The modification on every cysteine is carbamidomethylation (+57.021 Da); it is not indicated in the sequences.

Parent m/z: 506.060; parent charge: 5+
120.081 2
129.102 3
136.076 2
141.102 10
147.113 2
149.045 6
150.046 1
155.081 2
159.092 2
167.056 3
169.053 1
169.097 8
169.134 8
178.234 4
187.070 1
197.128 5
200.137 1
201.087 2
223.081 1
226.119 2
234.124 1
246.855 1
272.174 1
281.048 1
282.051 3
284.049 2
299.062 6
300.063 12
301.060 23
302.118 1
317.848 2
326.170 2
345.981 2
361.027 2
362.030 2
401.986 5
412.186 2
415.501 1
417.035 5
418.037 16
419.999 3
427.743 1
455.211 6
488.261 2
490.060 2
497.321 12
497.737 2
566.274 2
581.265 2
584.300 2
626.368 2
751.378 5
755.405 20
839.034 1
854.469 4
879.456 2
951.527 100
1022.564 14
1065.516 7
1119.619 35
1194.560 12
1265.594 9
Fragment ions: 141.10 int(AP-CO), 155.08 b2, 159.09 imm. W, 169.10 int(AP), 169.13 int(PV-CO), 197.13 int(PV), 201.09 int(AE), 226.12 int(PQ), 272.17 y2, 317.85 y8+++, 326.17 int(PVE), 412.19 int(PQAD), 427.74 y7++, 455.21 b4, 497.32 y4, 497.74 b9++, 566.27 b5-NH3, 626.37 y5, 755.41 y6, 854.47 y7, 879.46 b8, 951.53 y8, 1022.56 y9, 1065.52 b10, 1119.62 y10, 1194.56 b11, 1265.59 b12
Assignment: GPWNKPQADAEAAAPAPVEEPKPR (almost certain, 99%)
Modifications: none
Formula: C112H172N32O35
Cleavages seen: 15 of 23
From protein: Protein CDV3 homolog (LOC113504094, A0A7E5WMP0)
Location: 109-132
Species: Trichoplusia ni

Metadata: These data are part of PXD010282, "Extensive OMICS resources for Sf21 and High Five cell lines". Species in the dataset: Spodoptera frugiperda and Trichoplusia ni. Sample details: strain: High Five; material: cells; extract: tryptic peptides, high pH reversed-phase prefractionated; method: MaxQuant Andromeda peak list, HCD FTMS. Digestion enzyme: trypsin. Note that fragments of known charge are reported as if singly charged.